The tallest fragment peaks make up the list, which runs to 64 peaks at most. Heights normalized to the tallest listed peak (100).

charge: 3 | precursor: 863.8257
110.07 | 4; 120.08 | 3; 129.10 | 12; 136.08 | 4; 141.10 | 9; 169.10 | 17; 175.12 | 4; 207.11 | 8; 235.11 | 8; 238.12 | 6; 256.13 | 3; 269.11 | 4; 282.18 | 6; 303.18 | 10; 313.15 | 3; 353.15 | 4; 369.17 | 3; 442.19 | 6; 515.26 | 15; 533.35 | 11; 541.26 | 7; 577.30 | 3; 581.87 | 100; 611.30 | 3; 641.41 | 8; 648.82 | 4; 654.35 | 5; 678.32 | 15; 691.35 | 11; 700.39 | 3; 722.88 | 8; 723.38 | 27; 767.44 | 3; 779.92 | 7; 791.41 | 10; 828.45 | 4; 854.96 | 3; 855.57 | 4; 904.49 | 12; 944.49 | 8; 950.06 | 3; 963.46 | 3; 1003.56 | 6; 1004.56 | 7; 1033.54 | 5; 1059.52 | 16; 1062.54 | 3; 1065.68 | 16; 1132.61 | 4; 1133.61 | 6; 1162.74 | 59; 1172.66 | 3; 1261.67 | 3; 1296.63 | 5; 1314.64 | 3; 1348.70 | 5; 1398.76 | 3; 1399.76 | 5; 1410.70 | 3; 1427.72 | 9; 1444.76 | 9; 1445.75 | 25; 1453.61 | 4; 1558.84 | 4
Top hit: AYVDKNPGVDPASIPPLTLPLKGAR
Estimated confidence: confident, 99%
Lower-ranked matches: none
PTMs: none
Calculated mass: 2588.4326 Da
Mass error: +8.7 ppm
Backbone bonds with an ion: 12 of 24
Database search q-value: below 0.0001
Protein: Uncharacterized protein (DVU_0501, Q72ER8)
Location: 170-194
Species: Nitratidesulfovibrio vulgaris
Precursor neutral mass: 2588.455 Da
Peak identities:
110.07 | 4 "?"; 120.08 | 3 "?"; 129.10 | 12 "?"; 136.08 | 4 "imm Y"; 141.10 | 9 "internal PA-CO"; 169.10 | 17 "internal PA"; 175.12 | 4 "y1"; 207.11 | 8 "a2"; 235.11 | 8 "b2"; 238.12 | 6 "internal PAS-H2O"; 256.13 | 3 "internal PAS"; 269.11 | 4 "?"; 282.18 | 6 "?"; 303.18 | 10 "y3"; 313.15 | 3 "?"; 353.15 | 4 "?"; 369.17 | 3 "?"; 442.19 | 6 "?"; 515.26 | 15 "?"; 533.35 | 11 "y10++"; 541.26 | 7 "?"; 577.30 | 3 "b5"; 581.87 | 100 "y11++"; 611.30 | 3 "?"; 641.41 | 8 "y6"; 648.82 | 4 "b13-H2O++"; 654.35 | 5 "?"; 678.32 | 15 "?"; 691.35 | 11 "b6"; 700.39 | 3 "?"; 722.88 | 8 "?"; 723.38 | 27 "?"; 767.44 | 3 "?"; 779.92 | 7 "?"; 791.41 | 10 "?"; 828.45 | 4 "?"; 854.96 | 3 "?"; 855.57 | 4 "?"; 904.49 | 12 "?"; 944.49 | 8 "b9"; 950.06 | 3 "y19++"; 963.46 | 3 "?"; 1003.56 | 6 "?"; 1004.56 | 7 "?"; 1033.54 | 5 "?"; 1059.52 | 16 "b10"; 1062.54 | 3 "?"; 1065.68 | 16 "y10"; 1132.61 | 4 "?"; 1133.61 | 6 "?"; 1162.74 | 59 "y11"; 1172.66 | 3 "b23++"; 1261.67 | 3 "?"; 1296.63 | 5 "b13-H2O"; 1314.64 | 3 "b13"; 1348.70 | 5 "?"; 1398.76 | 3 "?"; 1399.76 | 5 "?"; 1410.70 | 3 "b14-NH3"; 1427.72 | 9 "b14"; 1444.76 | 9 "?"; 1445.75 | 25 "?"; 1453.61 | 4 "?"; 1558.84 | 4 "?"

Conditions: The study covers Nitratidesulfovibrio vulgaris str. Hildenborough and Methanococcus maripaludis S2. Conditions of this sample: material: whole cells; medium: CCMA medium, anaerobic, 37 °C; time: stationary phase. The proteins underwent trypsin digestion. Spectra were acquired by HCD fragmentation; the instrument was Orbitrap Exploris 480.